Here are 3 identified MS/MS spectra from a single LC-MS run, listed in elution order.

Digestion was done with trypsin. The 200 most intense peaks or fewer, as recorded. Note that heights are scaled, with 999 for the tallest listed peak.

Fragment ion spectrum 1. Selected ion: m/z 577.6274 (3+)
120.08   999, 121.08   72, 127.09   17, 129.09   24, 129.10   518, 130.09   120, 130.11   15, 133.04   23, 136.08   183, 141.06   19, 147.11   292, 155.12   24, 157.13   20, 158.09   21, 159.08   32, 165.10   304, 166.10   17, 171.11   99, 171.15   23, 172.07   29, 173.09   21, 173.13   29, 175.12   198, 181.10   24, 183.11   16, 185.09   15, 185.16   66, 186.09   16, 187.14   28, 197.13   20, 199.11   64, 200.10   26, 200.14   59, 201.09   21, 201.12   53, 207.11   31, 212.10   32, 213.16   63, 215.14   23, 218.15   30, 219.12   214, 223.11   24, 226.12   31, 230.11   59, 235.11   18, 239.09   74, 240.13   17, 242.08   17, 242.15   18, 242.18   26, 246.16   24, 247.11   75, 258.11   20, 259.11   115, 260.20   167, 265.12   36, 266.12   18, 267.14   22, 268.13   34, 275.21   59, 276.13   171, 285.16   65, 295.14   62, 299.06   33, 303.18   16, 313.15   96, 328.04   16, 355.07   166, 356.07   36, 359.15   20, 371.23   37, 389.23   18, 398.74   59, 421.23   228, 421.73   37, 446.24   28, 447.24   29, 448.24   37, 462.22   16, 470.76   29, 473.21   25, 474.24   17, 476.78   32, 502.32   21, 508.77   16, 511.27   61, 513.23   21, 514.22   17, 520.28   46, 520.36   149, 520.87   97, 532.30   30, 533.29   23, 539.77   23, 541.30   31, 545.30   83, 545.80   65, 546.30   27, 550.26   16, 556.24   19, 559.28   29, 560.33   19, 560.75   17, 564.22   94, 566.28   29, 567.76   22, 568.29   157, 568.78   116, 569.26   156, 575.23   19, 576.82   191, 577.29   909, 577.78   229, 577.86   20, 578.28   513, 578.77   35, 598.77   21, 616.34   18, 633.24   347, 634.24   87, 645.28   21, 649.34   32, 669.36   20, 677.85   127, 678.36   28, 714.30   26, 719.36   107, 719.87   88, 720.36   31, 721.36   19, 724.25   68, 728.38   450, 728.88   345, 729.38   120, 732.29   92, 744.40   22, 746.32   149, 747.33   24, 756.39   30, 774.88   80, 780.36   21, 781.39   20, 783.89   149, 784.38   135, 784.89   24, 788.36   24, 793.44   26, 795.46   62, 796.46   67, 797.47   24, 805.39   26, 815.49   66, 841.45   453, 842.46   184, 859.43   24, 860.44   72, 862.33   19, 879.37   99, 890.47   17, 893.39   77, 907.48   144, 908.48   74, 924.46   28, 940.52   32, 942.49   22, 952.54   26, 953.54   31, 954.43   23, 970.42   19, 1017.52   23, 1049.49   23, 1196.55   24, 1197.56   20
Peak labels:
147.11  y1 +K
260.20  y2 +L
502.32  y4 +IE
815.49  y7 +GQK
476.78  y8^2 +H
541.30  y9^2 +E
649.34  y11^2 +TD
677.85  y12^2 +G
728.38  y13^2 +T
276.13  b2 +FQ
129.10  y1-H2O
130.09  y1-NH3
242.18  y2-H2O
371.23  y3-H2O
532.30  y9-H2O^2
719.36  y13-H2O^2
259.11  b2-NH3
120.08  F immonium
121.08  F immonium isotope
130.11  y1-H2O isotope
719.87  y13-H2O^2 isotope
728.88  y13^2 isotope
729.38  y13^2 2nd isotope
Top hit: FQTGTDEHGQKIELK [confident, 99%]
Formula: C75H119N21O26
Error: -1.8 ppm
Share of listed intensity explained: 29%
Precursor neutral mass: 1729.860 Da
Termini: one end was not made by the enzyme

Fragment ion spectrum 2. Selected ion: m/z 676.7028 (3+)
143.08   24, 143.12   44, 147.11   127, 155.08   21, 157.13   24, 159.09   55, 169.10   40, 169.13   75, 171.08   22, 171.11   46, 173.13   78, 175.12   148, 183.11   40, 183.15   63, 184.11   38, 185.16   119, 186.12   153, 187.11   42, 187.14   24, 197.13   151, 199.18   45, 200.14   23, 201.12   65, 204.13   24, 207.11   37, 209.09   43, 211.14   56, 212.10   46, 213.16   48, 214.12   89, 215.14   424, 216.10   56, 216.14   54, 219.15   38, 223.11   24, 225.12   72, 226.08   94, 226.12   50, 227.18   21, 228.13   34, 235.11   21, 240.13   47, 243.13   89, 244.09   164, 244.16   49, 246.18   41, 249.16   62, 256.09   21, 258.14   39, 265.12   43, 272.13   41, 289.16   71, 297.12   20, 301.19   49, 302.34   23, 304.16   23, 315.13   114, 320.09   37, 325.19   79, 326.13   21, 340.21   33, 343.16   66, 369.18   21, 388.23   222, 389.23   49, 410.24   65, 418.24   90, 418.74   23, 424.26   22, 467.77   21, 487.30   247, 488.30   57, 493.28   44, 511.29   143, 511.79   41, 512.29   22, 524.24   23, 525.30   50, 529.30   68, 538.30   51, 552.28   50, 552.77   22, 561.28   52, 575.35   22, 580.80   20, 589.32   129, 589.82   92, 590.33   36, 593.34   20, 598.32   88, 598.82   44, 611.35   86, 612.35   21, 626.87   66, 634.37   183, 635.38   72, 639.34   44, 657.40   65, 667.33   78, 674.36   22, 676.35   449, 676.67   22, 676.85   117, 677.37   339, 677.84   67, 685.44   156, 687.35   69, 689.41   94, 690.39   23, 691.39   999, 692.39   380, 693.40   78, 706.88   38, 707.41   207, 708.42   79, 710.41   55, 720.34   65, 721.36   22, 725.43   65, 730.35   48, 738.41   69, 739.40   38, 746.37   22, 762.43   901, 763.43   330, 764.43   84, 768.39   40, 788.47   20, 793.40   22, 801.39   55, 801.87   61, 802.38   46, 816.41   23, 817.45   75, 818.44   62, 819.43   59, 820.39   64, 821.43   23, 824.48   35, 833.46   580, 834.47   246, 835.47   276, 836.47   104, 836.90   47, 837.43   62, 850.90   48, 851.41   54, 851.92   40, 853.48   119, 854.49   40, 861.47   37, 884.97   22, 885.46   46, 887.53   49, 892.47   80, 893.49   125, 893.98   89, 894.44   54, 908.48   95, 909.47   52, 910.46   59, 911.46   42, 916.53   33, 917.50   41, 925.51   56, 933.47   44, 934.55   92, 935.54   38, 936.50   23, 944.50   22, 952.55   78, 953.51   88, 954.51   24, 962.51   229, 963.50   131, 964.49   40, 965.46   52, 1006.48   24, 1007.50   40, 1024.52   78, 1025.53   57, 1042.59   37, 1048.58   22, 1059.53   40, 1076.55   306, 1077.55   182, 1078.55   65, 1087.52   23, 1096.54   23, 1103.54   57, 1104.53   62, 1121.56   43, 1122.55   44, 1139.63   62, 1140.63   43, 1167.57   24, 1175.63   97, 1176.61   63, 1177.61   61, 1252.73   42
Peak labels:
175.12  y1 +R
289.16  y2 +N
388.23  y3 +V
487.30  y4 +V
634.37  y5 +F
691.39  y6 +G
762.43  y7 +A
833.46  y8 +A
962.51  y9 +E
1076.55  y10 +N
1175.63  y11 +V
893.49  y17^2
243.13  b2 +EI
529.30  b5 +GKT
725.43  b7 +PV
853.48  b8 +Q
952.55  b9 +V
598.32  b11^2 +NE
272.13  y2-NH3
674.36  y6-NH3
944.50  y9-H2O
1059.53  y10-NH3
884.97  y17-NH3^2
225.12  b2-H2O
410.24  b4-H2O
511.29  b5-H2O
707.41  b7-H2O
835.47  b8-H2O
418.24  b8-H2O^2
467.77  b9-H2O^2
1048.58  b10-H2O
589.32  b11-H2O^2
861.47  b17-H2O^2
215.14  a2
143.08  internal-AA
143.12  internal-IG-CO
169.13  internal-PV-CO
171.11  internal-IG
186.12  internal-GK
197.13  internal-PV
200.14  internal-VQ-CO
214.12  internal-VN
216.10  internal-NE-CO
226.08  internal-NE-H2O
228.13  internal-VQ
244.09  internal-NE
297.12  internal-NEA-H2O
304.16  internal-GFV
315.13  internal-NEA
325.19  internal-PVQ
343.16  internal-VNE
538.30  internal-PVQVN
216.14  a2 isotope
389.23  y3 isotope
418.74  b8-H2O^2 isotope
488.30  y4 isotope
589.82  b11-H2O^2 isotope
598.82  b11^2 isotope
635.38  y5 isotope
692.39  y6 isotope
693.40  y6 2nd isotope
708.42  b7-H2O isotope
763.43  y7 isotope
764.43  y7 2nd isotope
834.47  y8 isotope
836.47  b8-H2O isotope
854.49  b8 isotope
893.98  y17^2 isotope
963.50  y9 isotope
1077.55  y10 isotope
1078.55  y10 2nd isotope
Top hit: EIGKTPVQVNEAAGFVVNR [confident, 99%]
Formula: C89H146N26O28
Error: +3.2 ppm
Share of listed intensity explained: 59%
Precursor neutral mass: 2027.087 Da
Termini: one end was not made by the enzyme

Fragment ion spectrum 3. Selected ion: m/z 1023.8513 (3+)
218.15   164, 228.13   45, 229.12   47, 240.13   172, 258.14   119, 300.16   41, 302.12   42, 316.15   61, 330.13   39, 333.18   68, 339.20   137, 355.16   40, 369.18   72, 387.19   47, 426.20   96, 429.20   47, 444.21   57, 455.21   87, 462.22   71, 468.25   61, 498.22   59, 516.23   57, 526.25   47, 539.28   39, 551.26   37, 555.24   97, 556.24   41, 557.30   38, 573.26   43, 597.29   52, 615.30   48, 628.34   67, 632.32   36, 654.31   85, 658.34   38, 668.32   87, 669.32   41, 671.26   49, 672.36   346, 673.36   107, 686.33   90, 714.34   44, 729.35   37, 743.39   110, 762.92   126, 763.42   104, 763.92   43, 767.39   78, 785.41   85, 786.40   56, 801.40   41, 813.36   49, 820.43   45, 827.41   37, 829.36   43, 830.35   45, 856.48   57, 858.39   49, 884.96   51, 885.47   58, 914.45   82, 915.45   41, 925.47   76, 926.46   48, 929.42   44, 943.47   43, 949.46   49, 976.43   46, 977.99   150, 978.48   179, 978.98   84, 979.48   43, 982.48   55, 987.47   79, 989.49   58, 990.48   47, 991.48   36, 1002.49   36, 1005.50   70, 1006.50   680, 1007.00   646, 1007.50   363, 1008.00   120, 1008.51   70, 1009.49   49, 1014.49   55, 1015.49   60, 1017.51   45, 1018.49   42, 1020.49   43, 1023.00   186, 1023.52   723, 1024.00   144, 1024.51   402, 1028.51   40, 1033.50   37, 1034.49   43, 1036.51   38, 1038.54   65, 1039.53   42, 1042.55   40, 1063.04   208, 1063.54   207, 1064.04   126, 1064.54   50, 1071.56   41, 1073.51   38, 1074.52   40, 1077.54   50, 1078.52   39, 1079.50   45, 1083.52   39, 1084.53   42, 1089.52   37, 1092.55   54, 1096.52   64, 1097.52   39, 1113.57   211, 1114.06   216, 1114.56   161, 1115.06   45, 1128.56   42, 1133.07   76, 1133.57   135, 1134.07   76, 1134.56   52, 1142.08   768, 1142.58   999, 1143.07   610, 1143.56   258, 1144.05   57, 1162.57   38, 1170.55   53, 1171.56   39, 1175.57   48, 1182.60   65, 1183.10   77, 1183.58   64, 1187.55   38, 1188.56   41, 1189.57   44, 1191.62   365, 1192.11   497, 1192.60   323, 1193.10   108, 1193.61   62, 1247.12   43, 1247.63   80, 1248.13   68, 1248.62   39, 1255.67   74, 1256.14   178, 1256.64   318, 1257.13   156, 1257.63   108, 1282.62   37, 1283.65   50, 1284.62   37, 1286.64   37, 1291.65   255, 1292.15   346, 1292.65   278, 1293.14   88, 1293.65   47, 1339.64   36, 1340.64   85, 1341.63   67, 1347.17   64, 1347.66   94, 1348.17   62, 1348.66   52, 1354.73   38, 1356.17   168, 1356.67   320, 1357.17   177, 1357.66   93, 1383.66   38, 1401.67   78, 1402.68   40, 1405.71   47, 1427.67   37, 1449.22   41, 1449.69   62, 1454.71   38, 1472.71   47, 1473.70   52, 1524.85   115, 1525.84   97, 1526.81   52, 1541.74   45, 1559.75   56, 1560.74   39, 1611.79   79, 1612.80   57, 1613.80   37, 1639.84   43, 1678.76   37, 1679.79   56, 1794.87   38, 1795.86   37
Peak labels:
218.15  y2 +AK
333.18  y3 +D
462.22  y4 +E
672.36  y6 +PI
743.39  y7 +A
856.48  y8 +L
1042.55  y10 +GE
1255.67  y12 +GR
628.34  y12^2
1354.73  y13 +V
1524.85  y15 +GI
762.92  y15^2
1639.84  y16 +D
820.43  y16^2
884.96  y17^2 +E
977.99  y19^2 +GE
1006.50  y20^2 +G
1063.04  y21^2 +I
1142.08  y23^2 +GT
1191.62  y24^2 +V
1256.14  y25^2 +E
1291.65  y26^2 +A
1356.17  y27^2 +E
1405.71  y28^2 +V
1449.22  y29^2 +S
258.14  b3 +GIS
557.30  b6 +VEA
686.33  b7 +E
785.41  b8 +V
943.47  b10 +GT
1113.57  b12 +IG
1247.12  b26^2
316.15  y3-NH3
444.21  y4-H2O
1133.07  y23-H2O^2
1133.57  y23-NH3^2
1182.60  y24-H2O^2
1247.63  y25-NH3^2
1282.62  y26-H2O^2
1347.17  y27-H2O^2
240.13  b3-H2O
339.20  b4-H2O
468.25  b5-H2O
539.28  b6-H2O
668.32  b7-H2O
767.39  b8-H2O
925.47  b10-H2O
1038.54  b11-H2O
1794.87  b19-H2O
1033.50  b22-NH3^2
658.34  a7
1017.51  parent-NH3^3
228.13  internal-IGG
229.12  internal-VE
300.16  internal-VEA
330.13  internal-EAE
429.20  internal-VEAE
455.21  internal-PIED
526.25  internal-PIEDA
669.32  b7-H2O isotope
673.36  y6 isotope
763.42  y15^2 isotope
763.92  y15^2 2nd isotope
885.47  y17^2 isotope
978.48  y19^2 isotope
978.98  y19^2 2nd isotope
979.48  y19^2 3rd isotope
1007.00  y20^2 isotope
1007.50  y20^2 2nd isotope
1008.00  y20^2 3rd isotope
1063.54  y21^2 isotope
1064.04  y21^2 2nd isotope
1064.54  y21^2 3rd isotope
1134.07  y23-NH3^2 isotope
1134.56  y23-NH3^2 2nd isotope
1142.58  y23^2 isotope
1143.07  y23^2 2nd isotope
1143.56  y23^2 3rd isotope
1183.10  y24-H2O^2 isotope
1192.11  y24^2 isotope
1192.60  y24^2 2nd isotope
1193.10  y24^2 3rd isotope
1248.13  y25-NH3^2 isotope
1256.64  y25^2 isotope
1257.13  y25^2 2nd isotope
1257.63  y25^2 3rd isotope
1292.15  y26^2 isotope
1292.65  y26^2 2nd isotope
1293.14  y26^2 3rd isotope
1356.67  y27^2 isotope
1357.17  y27^2 2nd isotope
1525.84  y15 isotope
1795.86  b19-H2O isotope
Top hit: GISVEAEVGTIGGEEDGIVGRGELAPIEDAK via the M+2 peak [confident, 99%]
Formula: C130H215N35O50
Share of listed intensity explained: 67%
Precursor neutral mass: 3068.532 Da (M+2 peak)